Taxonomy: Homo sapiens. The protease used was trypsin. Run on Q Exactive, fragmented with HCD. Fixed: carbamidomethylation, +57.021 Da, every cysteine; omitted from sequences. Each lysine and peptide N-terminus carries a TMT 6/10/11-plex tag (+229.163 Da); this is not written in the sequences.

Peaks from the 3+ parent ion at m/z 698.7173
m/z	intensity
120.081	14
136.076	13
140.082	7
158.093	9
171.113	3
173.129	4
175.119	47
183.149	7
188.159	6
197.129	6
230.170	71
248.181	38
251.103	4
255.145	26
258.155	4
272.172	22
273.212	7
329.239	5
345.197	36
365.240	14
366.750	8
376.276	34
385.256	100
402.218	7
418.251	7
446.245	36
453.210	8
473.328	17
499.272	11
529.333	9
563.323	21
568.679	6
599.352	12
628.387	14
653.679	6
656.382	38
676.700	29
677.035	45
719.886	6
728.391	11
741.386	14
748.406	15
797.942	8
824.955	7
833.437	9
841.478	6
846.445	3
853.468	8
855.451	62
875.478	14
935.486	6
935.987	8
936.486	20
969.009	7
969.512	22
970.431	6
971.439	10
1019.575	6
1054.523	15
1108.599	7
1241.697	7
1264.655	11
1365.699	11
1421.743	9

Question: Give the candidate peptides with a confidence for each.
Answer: DTPIPTDRQIEVDIPR [0.99]

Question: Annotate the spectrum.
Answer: 175.119 y1; 272.172 y2; 385.256 y3; 599.352 y5; 728.391 y6; 841.478 y7; 563.323 y9²⁺; 719.886 y12²⁺; 824.955 y14²⁺; 875.478 y15²⁺; 345.197 b1; 446.245 b2; 656.382 b4; 969.512 b7; 748.406 b11²⁺; 797.942 b12²⁺; 855.451 b13²⁺; 158.093 y1-NH3; 255.145 y2-NH3; 1421.743 y12-NH3; 846.445 b13-H2O²⁺; 418.251 a2; 628.387 a4; 230.170 cleaved tag

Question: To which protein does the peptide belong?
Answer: TBC domain-containing protein kinase-like protein (TBCK, Q8TEA7), residues 496 to 511.

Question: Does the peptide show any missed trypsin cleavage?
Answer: Cleavage was missed after R8, for a total of 1.

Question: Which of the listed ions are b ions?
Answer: b1, b2, b4, b7, b11, b12 and b13.

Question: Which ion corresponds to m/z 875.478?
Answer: The signal at m/z 875.478 is annotated y15²⁺: the last 15 residues (TPIPTDRQIEVDIPR), charge 2+.